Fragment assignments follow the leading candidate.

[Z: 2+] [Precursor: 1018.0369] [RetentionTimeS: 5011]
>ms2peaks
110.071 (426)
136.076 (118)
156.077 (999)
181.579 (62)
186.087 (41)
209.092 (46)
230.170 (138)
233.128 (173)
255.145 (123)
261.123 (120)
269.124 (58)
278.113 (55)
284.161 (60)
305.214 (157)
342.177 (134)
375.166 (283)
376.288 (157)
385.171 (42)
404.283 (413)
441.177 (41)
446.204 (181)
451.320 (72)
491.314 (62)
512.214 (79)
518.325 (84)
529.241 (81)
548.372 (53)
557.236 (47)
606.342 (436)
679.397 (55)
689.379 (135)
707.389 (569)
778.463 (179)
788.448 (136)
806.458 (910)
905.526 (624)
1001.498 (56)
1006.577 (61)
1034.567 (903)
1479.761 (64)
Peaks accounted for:
110.07,imm H
136.08,imm Y
156.08,y(1)
186.09,internal NA
233.13,internal PY-CO
255.15,y(2)
261.12,internal PY
278.11,internal YN
305.21,whole tag
342.18,y(3)
375.17,internal PYN
376.29,a(1)
404.28,b(1)
446.20,internal PYNA
491.31,b(2)
606.34,b(3)
679.40,a(4)
689.38,b(4)-H2O
707.39,b(4)
778.46,a(5)
788.45,b(5)-H2O
806.46,b(5)
905.53,b(6)
1001.50,y(9)
1006.58,a(7)
1034.57,b(7)
1479.76,b(11)
ID: (tmtpro)-VSDTVVEPYNATLSVH (99%)
Modified residues: a TMTpro tag on the N-terminus; Theoretical neutral mass: 2034.0594 Da; Mass error: -0.1 ppm; Matched intensity: 90%; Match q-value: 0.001; Order taken from the database: P8-A11, T12-L13

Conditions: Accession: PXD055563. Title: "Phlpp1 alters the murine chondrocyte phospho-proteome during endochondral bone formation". The sample was obtained from Mus musculus. Experimental condition: material: chondrocytes; extract: total protein (unenriched); fraction: 08. Enzymatic digestion was performed using trypsin. Measurements were performed with Orbitrap Fusion Lumos as the instrument.